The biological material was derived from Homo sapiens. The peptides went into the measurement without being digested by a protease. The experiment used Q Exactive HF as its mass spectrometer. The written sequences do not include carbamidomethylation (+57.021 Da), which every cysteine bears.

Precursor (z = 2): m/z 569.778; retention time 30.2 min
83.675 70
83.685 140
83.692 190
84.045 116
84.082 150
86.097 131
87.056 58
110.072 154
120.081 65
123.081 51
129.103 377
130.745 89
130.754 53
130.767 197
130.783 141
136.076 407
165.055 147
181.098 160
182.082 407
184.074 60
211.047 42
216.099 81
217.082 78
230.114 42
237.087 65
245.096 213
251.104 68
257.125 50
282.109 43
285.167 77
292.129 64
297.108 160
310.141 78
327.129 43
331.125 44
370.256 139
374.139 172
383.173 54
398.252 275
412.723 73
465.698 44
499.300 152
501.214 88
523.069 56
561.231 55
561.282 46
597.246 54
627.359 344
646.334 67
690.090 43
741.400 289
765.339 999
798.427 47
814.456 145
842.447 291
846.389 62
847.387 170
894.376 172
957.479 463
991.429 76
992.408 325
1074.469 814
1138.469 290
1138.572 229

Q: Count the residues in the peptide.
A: Residues: 9.

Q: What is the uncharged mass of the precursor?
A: 1137.541 Da, which is the difference m/z − 1.00728 multiplied by 2.

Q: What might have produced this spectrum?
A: RQITQNTDY, firm

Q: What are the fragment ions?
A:
182.082: y1 +Y
297.108: y2 +D
285.167: b2 +RQ
398.252: b3 +I
499.300: b4 +T
627.359: b5 +Q
741.400: b6 +N
842.447: b7 +T
957.479: b8 +D
412.723: b7-H2O++
370.256: a3
814.456: a7
331.125: internal NTD
84.045: immonium Q-NH3
86.097: immonium L/I
87.056: immonium N
136.076: immonium Y

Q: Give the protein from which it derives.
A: Golgi apparatus protein 1 (GLG1, Q92896), residues 924 to 932.

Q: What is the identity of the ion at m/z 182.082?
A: m/z 182.082 represents y1, namely the last residue (Y), charge 1+.

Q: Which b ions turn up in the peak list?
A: b2, b3, b4, b5, b6, b7 and b8.

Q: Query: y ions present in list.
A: y1 and y2.